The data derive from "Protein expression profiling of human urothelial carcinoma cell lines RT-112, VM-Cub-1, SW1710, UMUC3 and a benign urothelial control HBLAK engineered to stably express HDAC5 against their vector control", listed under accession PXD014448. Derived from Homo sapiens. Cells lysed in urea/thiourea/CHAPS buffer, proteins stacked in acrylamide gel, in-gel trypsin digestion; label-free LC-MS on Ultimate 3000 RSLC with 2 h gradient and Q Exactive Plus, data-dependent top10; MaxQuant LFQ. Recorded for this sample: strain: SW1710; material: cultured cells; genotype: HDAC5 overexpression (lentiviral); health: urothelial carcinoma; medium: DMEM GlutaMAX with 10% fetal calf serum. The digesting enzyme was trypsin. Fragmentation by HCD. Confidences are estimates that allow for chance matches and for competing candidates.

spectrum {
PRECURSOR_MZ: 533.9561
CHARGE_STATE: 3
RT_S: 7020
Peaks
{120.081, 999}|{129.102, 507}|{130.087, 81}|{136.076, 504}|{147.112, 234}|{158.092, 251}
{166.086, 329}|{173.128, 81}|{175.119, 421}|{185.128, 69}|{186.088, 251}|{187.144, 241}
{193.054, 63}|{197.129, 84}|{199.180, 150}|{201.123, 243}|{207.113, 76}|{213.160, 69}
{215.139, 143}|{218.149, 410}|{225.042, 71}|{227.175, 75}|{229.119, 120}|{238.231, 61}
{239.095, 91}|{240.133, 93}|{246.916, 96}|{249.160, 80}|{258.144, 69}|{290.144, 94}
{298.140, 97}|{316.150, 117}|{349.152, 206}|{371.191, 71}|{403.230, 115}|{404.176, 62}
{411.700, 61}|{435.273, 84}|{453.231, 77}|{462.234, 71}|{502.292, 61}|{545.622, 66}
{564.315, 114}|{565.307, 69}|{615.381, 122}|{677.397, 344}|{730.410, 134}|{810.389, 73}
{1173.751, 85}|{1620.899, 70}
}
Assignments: 175.119 y1+; 435.273 y3+; 564.315 y4+; 677.397 y5+; 186.088 b2+; 349.152 b3+; 462.234 b4+; 158.092 a2+; 185.128 internal AL; 199.180 internal LI-CO; 227.175 internal LI; 120.081 immonium F; 136.076 immonium Y
ID: [Carbamidomethyl]-GAYIYNALIEFIR
Confidence: 70%
Observed mass: 1598.846 Da